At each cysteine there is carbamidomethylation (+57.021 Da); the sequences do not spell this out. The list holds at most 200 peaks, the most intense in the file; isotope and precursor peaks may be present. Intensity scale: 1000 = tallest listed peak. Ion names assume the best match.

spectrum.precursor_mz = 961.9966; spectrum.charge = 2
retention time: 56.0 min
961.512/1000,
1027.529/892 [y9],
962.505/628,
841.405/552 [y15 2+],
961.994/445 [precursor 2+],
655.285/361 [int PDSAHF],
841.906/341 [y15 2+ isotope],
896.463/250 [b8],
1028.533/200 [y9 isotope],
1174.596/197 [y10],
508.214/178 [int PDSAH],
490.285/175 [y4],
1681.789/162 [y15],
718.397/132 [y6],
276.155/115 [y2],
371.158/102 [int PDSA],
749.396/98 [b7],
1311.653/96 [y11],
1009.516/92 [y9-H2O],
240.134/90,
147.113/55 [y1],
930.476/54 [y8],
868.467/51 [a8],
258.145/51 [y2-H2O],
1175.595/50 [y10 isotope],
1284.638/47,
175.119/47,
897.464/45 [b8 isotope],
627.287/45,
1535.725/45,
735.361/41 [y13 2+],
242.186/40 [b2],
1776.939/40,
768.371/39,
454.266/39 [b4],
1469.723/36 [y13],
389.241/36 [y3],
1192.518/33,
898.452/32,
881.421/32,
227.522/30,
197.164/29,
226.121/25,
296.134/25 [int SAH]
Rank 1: KIPDSAHFPPDIDTLEK (confidence 99%)
Calculated monoisotopic mass: 1921.9785 Da; Mass error: +0.1 ppm; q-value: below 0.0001; Source protein: 4-vinyl reductase 4VR domain-containing protein (MXAN_6755, Q1CXK1); Position in protein: 88-104; Protein's organism: Myxococcus xanthus; Order not shown by the fragments: K1-I2, P3-D4, S5-A6, P10-D11, I12-D13

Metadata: The sample under study is from Myxococcus xanthus DK 1622. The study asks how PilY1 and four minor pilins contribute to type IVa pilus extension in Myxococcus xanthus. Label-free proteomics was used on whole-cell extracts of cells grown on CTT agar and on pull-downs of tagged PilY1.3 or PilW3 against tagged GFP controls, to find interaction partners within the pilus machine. Digestion: trypsin. Instrument for these spectra: Q Exactive.